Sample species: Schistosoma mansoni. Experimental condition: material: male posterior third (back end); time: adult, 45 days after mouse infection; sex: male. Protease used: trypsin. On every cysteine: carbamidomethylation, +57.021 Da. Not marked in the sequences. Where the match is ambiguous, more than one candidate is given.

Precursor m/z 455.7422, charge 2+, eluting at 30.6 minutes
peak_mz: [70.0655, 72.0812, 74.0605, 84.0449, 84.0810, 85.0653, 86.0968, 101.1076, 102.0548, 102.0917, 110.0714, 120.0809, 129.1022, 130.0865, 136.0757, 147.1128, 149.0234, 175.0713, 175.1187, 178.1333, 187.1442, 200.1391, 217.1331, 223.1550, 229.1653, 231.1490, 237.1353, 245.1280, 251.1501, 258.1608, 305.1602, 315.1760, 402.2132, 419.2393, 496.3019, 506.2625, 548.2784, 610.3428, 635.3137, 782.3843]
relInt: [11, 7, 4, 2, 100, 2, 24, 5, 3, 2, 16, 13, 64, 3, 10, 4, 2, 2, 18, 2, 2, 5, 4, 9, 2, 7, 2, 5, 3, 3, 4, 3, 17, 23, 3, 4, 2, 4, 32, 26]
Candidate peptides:
  KFSEPFR, 99%
Modified residues: none; Elemental formula: C43H63N11O11; Theoretical neutral mass: 909.4709 Da; Error: -1.1 ppm; Matched intensity: 57%; Backbone bonds with an ion: 5 of 6; Measured neutral mass: 909.470 Da; Residues whose order the peaks leave open: P5-F6
Fragment ions: y1 (175.1187) | y3 (419.2393) | y4 (548.2784) | y5 (635.3137) | y6 (782.3843) | y2-17 (305.1602) | y3-17 (402.2132) | b2-18 (258.1608) | a1 (101.1076) | imm P (70.0655) | imm E-18 (84.0449) | imm K-17 (84.0810) | imm E (102.0548) | imm F (120.0809)